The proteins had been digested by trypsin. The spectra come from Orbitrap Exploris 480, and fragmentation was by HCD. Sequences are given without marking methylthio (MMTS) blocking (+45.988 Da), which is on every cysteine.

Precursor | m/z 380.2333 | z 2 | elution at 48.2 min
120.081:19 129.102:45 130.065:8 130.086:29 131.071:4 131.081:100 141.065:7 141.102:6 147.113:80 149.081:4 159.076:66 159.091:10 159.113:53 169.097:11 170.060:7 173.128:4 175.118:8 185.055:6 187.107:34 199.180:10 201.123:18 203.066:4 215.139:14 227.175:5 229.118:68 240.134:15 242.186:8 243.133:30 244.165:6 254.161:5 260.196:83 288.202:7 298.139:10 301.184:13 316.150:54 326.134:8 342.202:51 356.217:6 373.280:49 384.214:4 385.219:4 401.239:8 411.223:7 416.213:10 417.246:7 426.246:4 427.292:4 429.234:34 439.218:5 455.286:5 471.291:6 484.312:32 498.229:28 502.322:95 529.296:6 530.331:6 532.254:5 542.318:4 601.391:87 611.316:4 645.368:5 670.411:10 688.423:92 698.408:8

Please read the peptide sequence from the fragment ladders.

At charge 2+, a precursor m/z of 380.2333 gives a neutral mass of 758.452 Da.

y series, C-terminal residue first, counted from water plus a proton (19.018):
y1 147.113: +128.095 = K
y2 260.196: +113.083 = L/I
y3 373.280: +113.084 = L/I
y4 502.322: +129.042 = E
y5 601.391: +99.069 = V
y6 688.423: +87.032 = S
Between the last y ion and the whole peptide (MH+): 71.04 = A

matched_peptide = ASVELLK; calculated_mass = 758.454 Da. Telling L from I takes more than these masses.

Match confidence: confident
Annotated peaks: y1 147.11; y2 260.20; y3 373.28; y4 502.32; y5 601.39; y6 688.42; b2 159.08; y1-H2O 129.10; y1-NH3 130.09; y2-H2O 242.19; y4-H2O 484.31; y6-H2O 670.41; b2-H2O 141.07; b3-H2O 240.13; a2 131.08; int(SV-CO) 159.11; int(SV-H2O) 169.10; int(SV) 187.11; int(LL-CO) 199.18; int(VE-CO) 201.12; int(EL-CO) 215.14; int(LL) 227.18; int(VE) 229.12; int(EL) 243.13; int(SVE-H2O) 298.14; int(SVE) 316.15; int(VEL) 342.20; int(ELL) 356.22; int(SVEL) 429.23; int(VELL) 455.29